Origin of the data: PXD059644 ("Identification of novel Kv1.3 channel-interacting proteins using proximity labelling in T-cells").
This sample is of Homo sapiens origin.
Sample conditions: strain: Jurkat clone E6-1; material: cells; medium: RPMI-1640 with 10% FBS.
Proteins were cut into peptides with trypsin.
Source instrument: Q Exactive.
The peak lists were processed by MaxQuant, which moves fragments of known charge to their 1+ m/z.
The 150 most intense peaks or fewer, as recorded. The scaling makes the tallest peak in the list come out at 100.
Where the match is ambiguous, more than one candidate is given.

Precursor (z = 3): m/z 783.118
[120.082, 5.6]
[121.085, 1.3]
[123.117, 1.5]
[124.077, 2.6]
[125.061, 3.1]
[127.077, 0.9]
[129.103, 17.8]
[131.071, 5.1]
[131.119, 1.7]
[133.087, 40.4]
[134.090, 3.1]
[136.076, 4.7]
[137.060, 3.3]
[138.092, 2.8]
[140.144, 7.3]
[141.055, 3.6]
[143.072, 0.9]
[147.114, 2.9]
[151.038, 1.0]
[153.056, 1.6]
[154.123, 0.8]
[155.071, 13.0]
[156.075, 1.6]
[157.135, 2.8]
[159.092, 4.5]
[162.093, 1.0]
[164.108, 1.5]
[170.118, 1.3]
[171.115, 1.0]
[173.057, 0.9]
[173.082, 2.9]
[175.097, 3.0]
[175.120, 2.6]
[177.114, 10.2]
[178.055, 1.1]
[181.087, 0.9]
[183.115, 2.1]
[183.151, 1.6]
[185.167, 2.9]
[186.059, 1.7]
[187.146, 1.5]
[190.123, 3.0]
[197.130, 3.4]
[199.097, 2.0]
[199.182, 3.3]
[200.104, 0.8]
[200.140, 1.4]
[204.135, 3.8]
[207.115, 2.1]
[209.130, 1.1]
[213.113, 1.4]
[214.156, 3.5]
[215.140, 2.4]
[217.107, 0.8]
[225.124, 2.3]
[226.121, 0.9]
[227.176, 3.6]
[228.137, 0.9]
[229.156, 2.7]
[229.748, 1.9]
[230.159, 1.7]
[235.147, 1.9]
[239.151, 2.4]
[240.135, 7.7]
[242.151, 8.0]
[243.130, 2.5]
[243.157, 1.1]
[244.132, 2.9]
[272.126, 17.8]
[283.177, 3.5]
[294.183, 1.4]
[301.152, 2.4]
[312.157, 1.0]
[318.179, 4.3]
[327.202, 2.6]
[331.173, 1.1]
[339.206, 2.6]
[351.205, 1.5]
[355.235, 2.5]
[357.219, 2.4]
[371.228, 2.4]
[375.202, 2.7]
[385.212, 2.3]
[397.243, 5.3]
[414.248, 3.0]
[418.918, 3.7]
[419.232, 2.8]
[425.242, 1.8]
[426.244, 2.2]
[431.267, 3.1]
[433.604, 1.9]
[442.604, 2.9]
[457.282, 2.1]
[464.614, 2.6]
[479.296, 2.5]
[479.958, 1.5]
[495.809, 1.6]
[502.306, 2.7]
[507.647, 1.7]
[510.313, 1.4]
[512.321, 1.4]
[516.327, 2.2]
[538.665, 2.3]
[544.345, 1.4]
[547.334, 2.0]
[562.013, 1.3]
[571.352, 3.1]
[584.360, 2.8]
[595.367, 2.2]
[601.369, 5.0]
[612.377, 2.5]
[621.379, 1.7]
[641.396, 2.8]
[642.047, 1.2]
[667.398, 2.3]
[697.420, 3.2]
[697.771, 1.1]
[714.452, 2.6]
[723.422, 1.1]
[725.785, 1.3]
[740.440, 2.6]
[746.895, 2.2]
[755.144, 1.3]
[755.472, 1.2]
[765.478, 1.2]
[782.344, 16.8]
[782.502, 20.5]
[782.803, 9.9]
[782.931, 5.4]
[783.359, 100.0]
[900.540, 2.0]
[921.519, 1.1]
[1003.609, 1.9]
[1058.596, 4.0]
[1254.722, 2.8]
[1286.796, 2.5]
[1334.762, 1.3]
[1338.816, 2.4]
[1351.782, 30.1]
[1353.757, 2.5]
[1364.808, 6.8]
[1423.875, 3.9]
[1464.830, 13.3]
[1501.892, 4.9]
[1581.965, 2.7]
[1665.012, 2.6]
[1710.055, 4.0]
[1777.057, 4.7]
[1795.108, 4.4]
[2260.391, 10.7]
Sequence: GDVIQIIEKPPVGTWLGLLNGK
Conf.: 99%
Elemental formula: C109H179N27O30
Calculated mass: 2346.3311 Da
Intensity explained: 20%
Cleavages seen: 15 of 21
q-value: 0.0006
Protein's organism: Homo sapiens
Fragment matches:
mz,ion
129.103,y1-H2O
147.114,y1
159.092,W immonium
173.057,b2
204.135,y2
244.132,a3
272.126,b3
294.183,internal-PPV
301.152,y3-NH3
318.179,y3
351.205,internal-PPVG
355.235,internal-IQI
371.228,internal-IEK
385.212,b4
431.267,y4
544.345,y5
601.369,y6
667.398,y13-H2O^2
697.420,y7-NH3
714.452,y7
740.440,y14^2
900.540,y8
1058.596,y10
1254.722,y12
1334.762,y13-NH3
1351.782,y13